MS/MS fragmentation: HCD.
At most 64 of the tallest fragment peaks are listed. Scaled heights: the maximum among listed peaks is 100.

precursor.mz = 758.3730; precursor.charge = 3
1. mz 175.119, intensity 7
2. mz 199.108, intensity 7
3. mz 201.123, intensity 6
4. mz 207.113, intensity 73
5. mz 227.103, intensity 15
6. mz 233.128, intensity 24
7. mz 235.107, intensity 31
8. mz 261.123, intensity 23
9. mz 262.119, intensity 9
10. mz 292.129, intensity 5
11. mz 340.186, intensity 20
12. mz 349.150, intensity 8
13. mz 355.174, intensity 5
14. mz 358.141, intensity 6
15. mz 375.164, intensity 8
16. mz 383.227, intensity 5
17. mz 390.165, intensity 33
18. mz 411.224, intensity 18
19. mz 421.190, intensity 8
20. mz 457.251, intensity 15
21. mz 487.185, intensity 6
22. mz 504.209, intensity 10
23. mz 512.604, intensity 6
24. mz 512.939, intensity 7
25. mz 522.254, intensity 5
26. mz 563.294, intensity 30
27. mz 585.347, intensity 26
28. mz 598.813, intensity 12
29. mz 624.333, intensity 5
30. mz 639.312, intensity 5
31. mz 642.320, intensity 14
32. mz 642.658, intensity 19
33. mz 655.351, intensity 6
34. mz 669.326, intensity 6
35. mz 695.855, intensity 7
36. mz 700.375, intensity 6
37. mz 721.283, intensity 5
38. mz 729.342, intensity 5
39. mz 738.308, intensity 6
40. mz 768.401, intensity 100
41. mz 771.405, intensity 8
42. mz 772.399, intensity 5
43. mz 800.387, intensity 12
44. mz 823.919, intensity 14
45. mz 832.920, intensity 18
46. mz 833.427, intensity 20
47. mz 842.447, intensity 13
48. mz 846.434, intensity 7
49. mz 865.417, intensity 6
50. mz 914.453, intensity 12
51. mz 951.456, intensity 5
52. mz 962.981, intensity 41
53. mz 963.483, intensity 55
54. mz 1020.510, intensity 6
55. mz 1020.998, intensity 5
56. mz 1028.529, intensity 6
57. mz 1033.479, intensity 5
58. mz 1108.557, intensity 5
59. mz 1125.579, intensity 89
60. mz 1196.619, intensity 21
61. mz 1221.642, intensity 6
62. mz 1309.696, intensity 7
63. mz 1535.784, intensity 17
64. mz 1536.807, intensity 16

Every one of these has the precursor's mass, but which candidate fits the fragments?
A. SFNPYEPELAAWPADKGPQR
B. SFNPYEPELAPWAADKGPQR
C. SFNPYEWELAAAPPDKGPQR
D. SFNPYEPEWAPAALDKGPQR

Candidate B, SFNPYEPELAPWAADKGPQR.

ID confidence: high
Fragment matches: y1 = 175.119; int(EP-CO) = 199.108; a2 = 207.113; int(EP) = 227.103; int(PY-CO) = 233.128; b2 = 235.107; int(PY) = 261.123; int(FN) = 262.119; int(PEL) = 340.186; b3 = 349.150; int(APW) = 355.174; int(NPY) = 375.164; int(PYE) = 390.165; int(PELA) = 411.224; y4 = 457.251; int(NPYE) = 504.209; y10^2 = 563.294; y5 = 585.347; y11^2 = 598.813; y17^3 = 642.320; y17^3 isotope = 642.658; y12^2 = 655.351; y6 = 700.375; b6-NH3 = 721.283; int(PYEPEL) = 729.342; b6 = 738.308; y14^2 = 768.401; y7 = 771.405; y15-H2O^2 = 823.919; y15^2 = 832.920; y15^2 isotope = 833.427; y8 = 842.447; y16^2 = 914.453; y17^2 = 962.981; y17^2 isotope = 963.483; y9 = 1028.529; y10-NH3 = 1108.557; y10 = 1125.579; y11 = 1196.619; y12 = 1309.696; y14 = 1535.784